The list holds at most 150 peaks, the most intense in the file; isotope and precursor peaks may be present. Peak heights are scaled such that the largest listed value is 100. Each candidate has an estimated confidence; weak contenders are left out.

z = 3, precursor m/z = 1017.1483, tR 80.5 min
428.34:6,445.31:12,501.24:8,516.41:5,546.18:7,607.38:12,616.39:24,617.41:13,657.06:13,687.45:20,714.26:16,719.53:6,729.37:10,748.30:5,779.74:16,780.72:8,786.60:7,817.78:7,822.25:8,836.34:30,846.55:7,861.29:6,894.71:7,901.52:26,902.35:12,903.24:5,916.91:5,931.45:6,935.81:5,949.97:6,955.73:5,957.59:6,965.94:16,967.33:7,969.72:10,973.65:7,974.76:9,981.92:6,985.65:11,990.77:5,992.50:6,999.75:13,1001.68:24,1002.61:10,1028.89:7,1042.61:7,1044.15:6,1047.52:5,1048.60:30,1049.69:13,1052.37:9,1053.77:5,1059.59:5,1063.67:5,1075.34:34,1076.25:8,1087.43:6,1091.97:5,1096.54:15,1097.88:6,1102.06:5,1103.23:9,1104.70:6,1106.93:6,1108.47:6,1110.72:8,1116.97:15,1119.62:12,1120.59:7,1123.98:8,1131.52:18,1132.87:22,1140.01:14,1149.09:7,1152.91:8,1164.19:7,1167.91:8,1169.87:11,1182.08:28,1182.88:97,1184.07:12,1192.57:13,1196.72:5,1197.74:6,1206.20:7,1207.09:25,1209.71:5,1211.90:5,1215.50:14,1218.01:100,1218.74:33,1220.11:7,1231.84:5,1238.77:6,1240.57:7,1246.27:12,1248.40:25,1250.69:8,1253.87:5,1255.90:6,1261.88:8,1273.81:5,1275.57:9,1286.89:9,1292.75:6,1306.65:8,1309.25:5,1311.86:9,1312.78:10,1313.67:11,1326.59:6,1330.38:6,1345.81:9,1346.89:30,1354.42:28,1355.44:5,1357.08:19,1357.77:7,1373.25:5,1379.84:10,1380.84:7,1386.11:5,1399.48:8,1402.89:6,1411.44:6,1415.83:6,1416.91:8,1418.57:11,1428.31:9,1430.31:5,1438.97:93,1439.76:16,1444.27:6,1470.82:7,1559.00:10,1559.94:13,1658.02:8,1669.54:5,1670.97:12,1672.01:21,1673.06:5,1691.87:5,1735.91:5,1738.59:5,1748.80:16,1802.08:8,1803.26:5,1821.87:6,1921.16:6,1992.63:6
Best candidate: TPVFAPATVQEAVDMIMEAFDVADYYR
Confidence in the match: 0.99
Formula: C138H205N31O43S2
Error: -0.6 ppm
Share of listed intensity explained: 32%
From protein: Ferredoxin/flavodoxin oxidoreductase,alpha subunit (CD630_01160, Q18CK8)
Taxon: Clostridioides difficile
Order not shown by the fragments: T1-F4, A7-V13, Y26-R27
Fragment matches: 445.31 is b(4); 501.24 is y(3); 516.41 is b(5); 616.39 is y(4); 687.45 is y(5); 714.26 is b(14)²⁺; 779.74 is b(15)²⁺; 786.60 is y(6); 836.34 is b(16)²⁺; 901.52 is y(7); 902.35 is y(7)+i; 965.94 is b(18)²⁺; 1001.68 is b(19)²⁺; 1048.60 is y(8); 1049.69 is y(8)+i; 1075.34 is b(20)²⁺; 1119.62 is y(9); 1120.59 is y(9)+i; 1132.87 is b(21)²⁺; 1182.08 is b(22)²⁺; 1218.01 is b(23)²⁺; 1218.74 is y(21)²⁺; 1311.86 is b(13); 1357.08 is b(25)²⁺; 1379.84 is y(11); 1380.84 is y(11)+i; 1670.97 is b(16); 1802.08 is b(17); 1803.26 is b(17)+i

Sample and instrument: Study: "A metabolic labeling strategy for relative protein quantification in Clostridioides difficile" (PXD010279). Species sampled: Clostridioides difficile 630. Experimental condition: strain: 630Δerm; material: cells; extract: cytosolic protein fraction; medium: brain heart infusion (BHI) complex medium; time: late exponential phase; internal standard: 15N-labelled cells grown on 15N-CDCM. Digestion enzyme: trypsin. MS instrument: LTQ Orbitrap Velos | fragmentation: CID. The fragment scans are low resolution (about ±0.5 m/z).